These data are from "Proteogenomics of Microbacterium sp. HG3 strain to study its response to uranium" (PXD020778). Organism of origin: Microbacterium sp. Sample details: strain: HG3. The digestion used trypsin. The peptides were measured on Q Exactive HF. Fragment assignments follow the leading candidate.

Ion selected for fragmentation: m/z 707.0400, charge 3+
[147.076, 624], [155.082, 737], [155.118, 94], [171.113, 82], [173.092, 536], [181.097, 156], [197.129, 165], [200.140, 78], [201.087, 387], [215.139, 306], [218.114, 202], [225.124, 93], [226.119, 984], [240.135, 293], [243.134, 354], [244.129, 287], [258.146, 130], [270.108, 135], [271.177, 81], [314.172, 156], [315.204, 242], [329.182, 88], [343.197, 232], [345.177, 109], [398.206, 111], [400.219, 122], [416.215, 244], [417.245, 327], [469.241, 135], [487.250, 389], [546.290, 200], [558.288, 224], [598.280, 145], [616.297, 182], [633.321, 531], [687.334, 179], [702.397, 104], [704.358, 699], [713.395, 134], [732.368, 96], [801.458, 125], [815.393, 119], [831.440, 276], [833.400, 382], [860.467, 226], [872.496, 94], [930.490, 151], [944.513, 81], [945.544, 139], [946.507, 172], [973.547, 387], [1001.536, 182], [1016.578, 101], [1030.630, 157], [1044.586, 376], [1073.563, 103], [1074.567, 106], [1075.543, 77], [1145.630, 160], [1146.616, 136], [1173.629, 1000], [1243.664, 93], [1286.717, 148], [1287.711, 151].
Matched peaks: b_11 1173.629, b_3-H2O 226.119, b_2-H2O 155.082, y_7 704.358, y_1 147.076, b_2 173.092, y_6 633.321, y_2-NH3 201.087, b_9 973.547, y_8 833.400, b_10 1044.586, EL internal 243.134, y_4 417.245, EL-CO internal 215.139, EK-H2O internal 240.135, b_3 244.129, ASEK internal 416.215, a_4 315.204, b_4 343.197, b_8 860.467, y_2 218.114, y_5 546.290, y_6-NH3 616.297, y_7-NH3 687.334, a_11 1145.630, VVD internal 314.172, b_12 iso1 1287.711, b_12 1286.717, b_7 713.395, EK internal 258.146, y_4-NH3 400.219, y_8-H2O 815.393, SEK internal 345.177, EL-H2O internal 225.124, EKA internal 329.182, AV internal 171.113, KAA internal 271.177, KA internal 200.140
Match: ATAVVDRFLAELEASEKAAQ - confident, 99%
Chemical formula: C92H151N25O32 | Bond coverage: 15 of 19 | Order not fixed by the main ion series: A1-T2, V5-R7, K17-A18